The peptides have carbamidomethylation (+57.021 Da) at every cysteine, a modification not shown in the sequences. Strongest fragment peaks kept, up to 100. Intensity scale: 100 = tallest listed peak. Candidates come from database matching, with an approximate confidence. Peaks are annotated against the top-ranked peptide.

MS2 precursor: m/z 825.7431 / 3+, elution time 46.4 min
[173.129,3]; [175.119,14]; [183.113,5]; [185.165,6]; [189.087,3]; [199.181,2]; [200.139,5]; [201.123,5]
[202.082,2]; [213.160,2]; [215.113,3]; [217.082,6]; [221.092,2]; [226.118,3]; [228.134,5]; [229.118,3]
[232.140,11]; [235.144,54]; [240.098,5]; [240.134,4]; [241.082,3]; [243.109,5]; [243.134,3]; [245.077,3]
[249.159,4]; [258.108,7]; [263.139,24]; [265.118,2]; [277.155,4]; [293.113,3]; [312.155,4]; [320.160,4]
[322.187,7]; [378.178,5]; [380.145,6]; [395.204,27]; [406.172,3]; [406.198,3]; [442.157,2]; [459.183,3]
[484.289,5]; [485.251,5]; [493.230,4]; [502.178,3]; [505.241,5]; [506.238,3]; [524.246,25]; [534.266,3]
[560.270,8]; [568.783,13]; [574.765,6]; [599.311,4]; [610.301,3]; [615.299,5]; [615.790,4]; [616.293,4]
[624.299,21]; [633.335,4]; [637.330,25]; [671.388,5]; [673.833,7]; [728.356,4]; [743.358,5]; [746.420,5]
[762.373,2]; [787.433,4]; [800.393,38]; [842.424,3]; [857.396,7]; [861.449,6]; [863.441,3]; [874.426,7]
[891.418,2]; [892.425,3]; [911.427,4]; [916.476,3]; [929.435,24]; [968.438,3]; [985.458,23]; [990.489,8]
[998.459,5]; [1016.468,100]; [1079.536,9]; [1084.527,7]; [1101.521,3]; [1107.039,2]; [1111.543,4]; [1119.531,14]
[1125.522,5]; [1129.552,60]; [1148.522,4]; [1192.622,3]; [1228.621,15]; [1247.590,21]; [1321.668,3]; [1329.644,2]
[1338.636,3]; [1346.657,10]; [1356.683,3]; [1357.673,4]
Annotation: 175.119 = y1 +R, 232.140 = y2 +G, 395.204 = y3 +Y, 524.246 = y4 +E, 637.330 = y5 +L, 800.393 = y6 +Y, 929.435 = y7 +E, 1016.468 = y8 +S, 1129.552 = y9 +I, 1228.621 = y10 +V, 1356.683 = y11 +Q, 743.358 = y12(2+) +E, 1107.039 = y19(2+), 263.139 = b2 +VY, 320.160 = b3 +G, 505.241 = b5 +GQ, 633.335 = b6 +K, 746.420 = b7 +L, 861.449 = b8 +D, 990.489 = b9 +E, 1119.531 = b10 +E, 560.270 = b10(2+), 1247.590 = b11 +Q, 624.299 = b11(2+), 1346.657 = b12 +V, 673.833 = b12(2+), 215.113 = y2-17, 378.178 = y3-17, 506.238 = y4-18, 911.427 = y7-18, 998.459 = y8-18, 1111.543 = y9-18, 1101.521 = b10-18, 615.299 = b11-18(2+), 615.790 = b11-17(2+), 1329.644 = b12-17, 235.144 = a2, 173.129 = internal IS-28, 183.113 = internal IS-18, 185.165 = internal VI-28, 189.087 = internal SE-28, 200.139 = internal QV-28, 201.123 = internal IS, 213.160 = internal VI, 217.082 = internal SE, 221.092 = internal YG, 228.134 = internal QV, 229.118 = internal LD, 240.098 = internal EQ-18, 243.109 = internal GGQ, 243.134 = internal LE, 245.077 = internal DE, 249.159 = internal YL-28, 258.108 = internal EQ, 265.118 = internal EY-28, 277.155 = internal YL, 293.113 = internal EY, 380.145 = internal SEY, 406.172 = internal YGGQ, 406.198 = internal EYL, 493.230 = internal ISEY, 502.178 = internal DEEQ, 616.293 = b11-17(2+) iso1
Proposed peptide: VYGGQKLDEEQVISEYLEYGR (prob. 99%)
Formula: C110H167N27O38
Theoretical neutral mass: 2474.1965 Da
Precursor error: +4.4 ppm
Share of listed intensity explained: 80%
Observed mass: 2474.207 Da
Order taken from the database: V1-Y2, G4-Q5

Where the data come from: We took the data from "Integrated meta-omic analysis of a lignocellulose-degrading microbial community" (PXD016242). Recorded for this sample: organism: SEM1b microbial consortium (Ruminiclostridium thermocellum, Coprothermobacter proteolyticus, Methanothermobacter thermautotrophicus and others); material: cells from culture; medium: spruce cellulose medium; time: 23 h. Proteolytic enzyme: trypsin. Acquisition: HCD on Q Exactive.